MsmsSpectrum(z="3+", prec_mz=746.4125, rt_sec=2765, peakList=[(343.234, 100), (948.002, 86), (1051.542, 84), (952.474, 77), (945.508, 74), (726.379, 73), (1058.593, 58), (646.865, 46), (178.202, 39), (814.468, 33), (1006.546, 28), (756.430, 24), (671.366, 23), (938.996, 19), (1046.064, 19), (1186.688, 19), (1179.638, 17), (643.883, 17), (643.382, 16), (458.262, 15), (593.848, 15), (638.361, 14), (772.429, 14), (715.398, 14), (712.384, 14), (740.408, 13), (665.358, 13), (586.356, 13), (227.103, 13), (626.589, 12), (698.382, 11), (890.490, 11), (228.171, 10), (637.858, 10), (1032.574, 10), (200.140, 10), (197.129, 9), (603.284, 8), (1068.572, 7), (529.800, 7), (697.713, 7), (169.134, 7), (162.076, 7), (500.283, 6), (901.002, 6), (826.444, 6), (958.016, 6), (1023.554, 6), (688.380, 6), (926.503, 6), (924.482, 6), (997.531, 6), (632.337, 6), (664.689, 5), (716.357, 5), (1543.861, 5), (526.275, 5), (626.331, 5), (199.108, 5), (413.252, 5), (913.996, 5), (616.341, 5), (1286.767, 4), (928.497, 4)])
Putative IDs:
1. [+42.0106]-TIRSPEPEVKIMVEKDPVK (prob. 0.99)
Error: +0.9 ppm
Share of listed intensity explained: 79%
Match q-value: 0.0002
Source protein: Photosystem I P700 chlorophyll a apoprotein A1 (psaA, Q8MFA3)
Organism: Physcomitrium patens
Neutral mass: 2236.216 Da
Identified fragments:
mz,ion
343.234,y3
948.002,b16++
1051.542,b9
952.474,b8
945.508,y8
726.379,b6
1058.593,y9
646.865,b11++
814.468,y7
756.430,y13++
938.996,b16-H2O++
1046.064,b18++
1186.688,y10
1179.638,b10
643.883,y11++ 13C
643.382,y11++
458.262,y4
593.848,y10++
638.361,b11-H2O++ 13C
715.398,y6
712.384,b12++
740.408,parent-H2O+++
586.356,y5
227.103,internal-PE
698.382,a6
890.490,b15++
228.171,y2-H2O
637.858,b11-H2O++
197.129,internal-PV
529.800,y9++
169.134,internal-PV-CO
500.283,b4
826.444,b14++
1023.554,a9
924.482,a8
526.275,b9++
199.108,internal-PE-CO
413.252,b3

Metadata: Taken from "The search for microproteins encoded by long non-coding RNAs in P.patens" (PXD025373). organism=Physcomitrium patens. Recorded for this sample: material: gametophore; extract: endogenous peptides. The peptides were analyzed without enzymatic digestion. Tandem mass spectra were obtained on Q Exactive HF by means of HCD fragmentation.